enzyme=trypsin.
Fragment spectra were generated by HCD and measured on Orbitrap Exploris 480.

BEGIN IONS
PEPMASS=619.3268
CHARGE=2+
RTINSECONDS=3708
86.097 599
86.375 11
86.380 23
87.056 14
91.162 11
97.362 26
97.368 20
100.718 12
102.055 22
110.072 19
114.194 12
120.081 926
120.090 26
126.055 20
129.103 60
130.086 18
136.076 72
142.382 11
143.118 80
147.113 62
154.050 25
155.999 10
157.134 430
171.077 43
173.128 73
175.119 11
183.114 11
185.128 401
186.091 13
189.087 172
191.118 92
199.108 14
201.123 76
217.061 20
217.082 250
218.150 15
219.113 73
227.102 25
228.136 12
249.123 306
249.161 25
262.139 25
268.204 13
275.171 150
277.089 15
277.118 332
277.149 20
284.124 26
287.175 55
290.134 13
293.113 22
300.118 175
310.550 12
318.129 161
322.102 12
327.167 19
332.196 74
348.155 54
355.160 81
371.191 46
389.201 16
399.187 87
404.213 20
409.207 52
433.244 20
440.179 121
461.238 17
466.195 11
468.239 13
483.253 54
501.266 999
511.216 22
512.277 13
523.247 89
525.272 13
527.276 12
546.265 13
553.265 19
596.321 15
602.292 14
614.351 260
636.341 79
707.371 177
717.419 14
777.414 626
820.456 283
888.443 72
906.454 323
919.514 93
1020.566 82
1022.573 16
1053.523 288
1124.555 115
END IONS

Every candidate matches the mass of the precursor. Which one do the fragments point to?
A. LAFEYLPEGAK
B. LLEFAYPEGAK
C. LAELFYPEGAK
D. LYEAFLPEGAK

Answer: A
b and y ions matched: 13 for A, 6 for B, 9 for C and 8 for D.

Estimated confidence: 99%
What each peak is: immonium L/I (86.10), immonium E (102.06), immonium F (120.08), y1-H2O (129.10), y1-NH3 (130.09), immonium Y (136.08), y1 (147.11), a2 (157.13), b2 (185.13), internal-AF-CO (191.12), internal-PE-CO (199.11), y2-NH3 (201.12), y2 (218.15), internal-AF (219.11), internal-PE (227.10), internal-FE-CO (249.12), y3 (275.17), internal-FE (277.12), internal-PEG (284.12), internal-EY (293.11), b3 (332.20), internal-AFE (348.16), internal-PEGA (355.16), y4 (404.21), a4 (433.24), internal-FEY (440.18), b4 (461.24), y5-H2O (483.25), y5 (501.27), internal-AFEY (511.22), internal-FEYL (553.27), y6 (614.35), y7 (777.41), y8-H2O (888.44), y8 (906.45), y9 (1053.52), y10 (1124.56)